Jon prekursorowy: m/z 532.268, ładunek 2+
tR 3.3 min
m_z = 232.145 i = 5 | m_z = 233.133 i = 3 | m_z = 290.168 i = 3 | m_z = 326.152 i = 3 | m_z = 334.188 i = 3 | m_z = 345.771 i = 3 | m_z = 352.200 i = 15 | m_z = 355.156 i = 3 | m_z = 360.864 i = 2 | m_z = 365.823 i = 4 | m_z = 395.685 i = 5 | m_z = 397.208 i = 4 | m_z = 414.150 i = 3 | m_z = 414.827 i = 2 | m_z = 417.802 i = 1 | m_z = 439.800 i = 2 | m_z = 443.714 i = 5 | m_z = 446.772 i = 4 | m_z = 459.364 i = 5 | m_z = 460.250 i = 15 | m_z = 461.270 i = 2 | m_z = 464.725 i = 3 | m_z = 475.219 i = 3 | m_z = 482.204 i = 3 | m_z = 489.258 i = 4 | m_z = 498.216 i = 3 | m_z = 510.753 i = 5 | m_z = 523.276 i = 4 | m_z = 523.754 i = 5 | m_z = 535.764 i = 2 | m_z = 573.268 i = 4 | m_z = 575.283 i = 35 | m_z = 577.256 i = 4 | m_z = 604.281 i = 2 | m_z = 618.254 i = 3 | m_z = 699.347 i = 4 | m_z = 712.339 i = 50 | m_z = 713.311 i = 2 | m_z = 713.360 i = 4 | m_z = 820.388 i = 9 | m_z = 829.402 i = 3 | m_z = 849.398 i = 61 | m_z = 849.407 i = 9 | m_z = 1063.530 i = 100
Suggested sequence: TLHHDVEGR
Confidence: almost certain, 99%
Molecular formula: C44H70N16O15
Monoisotopic mass: 1062.5207 Da
Matched intensity: 72%
Protein match: Small ribosomal subunit protein uS5 (rpsE, Q57CS5)
Residues: 90-98
Taxon: Brucella abortus
Observed mass: 1062.521 Da
Residues whose order the peaks leave open: T1-L2, V6-E7, G8-R9
Labelled peaks: y2 (232.15), b3-H2O (334.19), b3 (352.20), y4 (460.25), b4 (489.26), prec-NH3 2+ (523.75), y5 (575.28), b5 (604.28), y6 (712.34), y7 (849.40), prec (1063.53)

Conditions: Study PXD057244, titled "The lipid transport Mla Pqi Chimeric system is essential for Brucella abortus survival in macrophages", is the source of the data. In terms of species, the sample is from Brucella abortus. Sample details: material: cell lysate; extract: Strep-tag affinity pull-down of MpcA (MagStrep XT beads). Protease: trypsin. These spectra were measured on timsTOF Pro.